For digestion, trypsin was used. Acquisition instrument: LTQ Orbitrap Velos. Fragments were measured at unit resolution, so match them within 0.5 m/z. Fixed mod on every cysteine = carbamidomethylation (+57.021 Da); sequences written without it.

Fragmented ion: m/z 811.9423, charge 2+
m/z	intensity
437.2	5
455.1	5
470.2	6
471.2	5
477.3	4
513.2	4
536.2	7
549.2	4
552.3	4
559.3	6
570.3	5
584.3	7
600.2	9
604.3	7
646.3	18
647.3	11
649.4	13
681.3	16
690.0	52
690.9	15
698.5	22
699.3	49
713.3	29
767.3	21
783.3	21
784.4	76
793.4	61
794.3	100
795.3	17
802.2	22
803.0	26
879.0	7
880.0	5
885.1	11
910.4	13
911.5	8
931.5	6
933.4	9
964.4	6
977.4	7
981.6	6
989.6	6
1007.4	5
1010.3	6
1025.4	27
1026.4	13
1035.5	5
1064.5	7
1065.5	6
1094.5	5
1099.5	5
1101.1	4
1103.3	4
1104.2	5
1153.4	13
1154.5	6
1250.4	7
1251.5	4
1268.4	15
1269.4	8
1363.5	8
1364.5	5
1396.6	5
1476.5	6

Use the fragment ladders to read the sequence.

For the precursor at m/z 811.9423 in charge state 2+, the neutral mass is 1621.870 Da.

The y series is read from the C-terminus and starts from water plus a proton (19.018):
y ion 559.3: +540.3 = residues left unassigned
y ion 646.3: +87.0 = S
y ion 910.4: +264.1 = a gap that may be T + Y (this step gives no order)
y ion 1025.4: +115.0 = D
y ion 1153.4: +128.0 = K/Q
y ion 1268.4: +115.0 = D
y ion 1396.6: +128.2 = K/Q
MH+ - last y ion: 226.3 = a gap that may be E + P, or L/I + L/I (this step gives no order)

b ladder, read from the N-terminal end, beginning with a proton (1.007):
b ion 470.2: +469.2 = residues left unassigned
b ion 713.3: +243.1 = a gap that may be D + K/Q, or E + N, or G + W, or R + S (this step gives no order)
b ion 977.4: +264.1 = a gap that may be T + Y (this step gives no order)
b ion 1064.5: +87.1 = S
b ion 1250.4: +185.9 = W
b ion 1363.5: +113.1 = L/I
b ion 1476.5: +113.0 = L/I
Mass difference, last b ion to MH+ minus H2O: 128.4 = K/Q

These steps get as far as (226.3 Da)(K/Q)D(K/Q)D(264.1 Da)SWLL(K/Q), leaving the gaps open. Read L as L or I.

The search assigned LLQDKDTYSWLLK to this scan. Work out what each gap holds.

Gap 226.3 -> LL (226.168)
Gap 264.1 -> TY (264.111)
Total: 1621.872 Da calculated, 1621.870 Da from the precursor.

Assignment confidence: near certain, 99%
Identified fragments: 470.2 [b4], 513.2 [y8 2+], 559.3 [y4], 570.3 [a5], 646.3 [y5], 690.0 [y11-H2O 2+], 699.3 [y11 2+], 713.3 [b6], 803.0 [prec-H2O 2+], 910.4 [y7], 911.5 [y7 iso1], 977.4 [b8], 1007.4 [y8-H2O], 1025.4 [y8], 1026.4 [y8 iso1], 1064.5 [b9], 1153.4 [y9], 1154.5 [y9 iso1], 1250.4 [b10], 1268.4 [y10], 1269.4 [y10 iso1], 1363.5 [b11], 1364.5 [b11 iso1], 1396.6 [y11], 1476.5 [b12]